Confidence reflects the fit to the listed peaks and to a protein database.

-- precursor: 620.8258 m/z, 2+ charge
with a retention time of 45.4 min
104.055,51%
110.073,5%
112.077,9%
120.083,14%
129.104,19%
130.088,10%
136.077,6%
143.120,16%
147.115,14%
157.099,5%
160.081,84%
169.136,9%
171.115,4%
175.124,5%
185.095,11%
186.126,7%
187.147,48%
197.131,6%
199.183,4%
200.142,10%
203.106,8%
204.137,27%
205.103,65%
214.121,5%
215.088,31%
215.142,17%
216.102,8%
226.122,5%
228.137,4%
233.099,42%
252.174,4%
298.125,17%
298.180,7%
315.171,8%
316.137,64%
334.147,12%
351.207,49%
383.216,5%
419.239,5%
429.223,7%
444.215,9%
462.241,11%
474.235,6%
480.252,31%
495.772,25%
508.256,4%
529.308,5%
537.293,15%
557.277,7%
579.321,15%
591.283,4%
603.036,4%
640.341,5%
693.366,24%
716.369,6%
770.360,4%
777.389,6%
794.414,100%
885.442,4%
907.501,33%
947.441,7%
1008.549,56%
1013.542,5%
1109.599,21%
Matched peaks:
* 794.414 = y7+
* 205.103 = a2+
* 316.137 = b3-H2O+
* 1008.549 = y9+
* 104.055 = Imm-M
* 351.207 = y3+
* 187.147 = int TI-CO
* 233.099 = b2+
* 907.501 = y8+
* 215.088 = b2-H2O+
* 480.252 = y4+
* 204.137 = y2+
* 495.772 = y9-H2O++
* 693.366 = y6+
* 1109.599 = y10+
* 129.104 = y1-H2O+
* 215.142 = int TI
* 579.321 = y5+
* 120.083 = Imm-F
* 147.115 = y1+
* 334.147 = b3+
* 185.095 = int TT-H2O
* 462.241 = y4-H2O+
* 130.088 = y1-NH3+
* 444.215 = int TNVE
* 203.106 = int TT
* 216.102 = int TN
* 315.171 = int TNV
* 186.126 = y2-H2O+
* 429.223 = b4-H2O+
* 197.131 = int TI-H2O
* 777.389 = y7-NH3+
* 214.121 = int NV
Candidate: MTTITNVEFGK
Reliability: confident, 99%
Theoretical neutral mass: 1239.6169 Da; Explained intensity: 75%; Measured neutral mass: 1239.637 Da

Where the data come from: Experimental condition: material: bacterial cells; medium: meat simulation medium; time: exponential growth phase. Protease for the digest: trypsin. Acquisition: HCD on Q Exactive HF-X.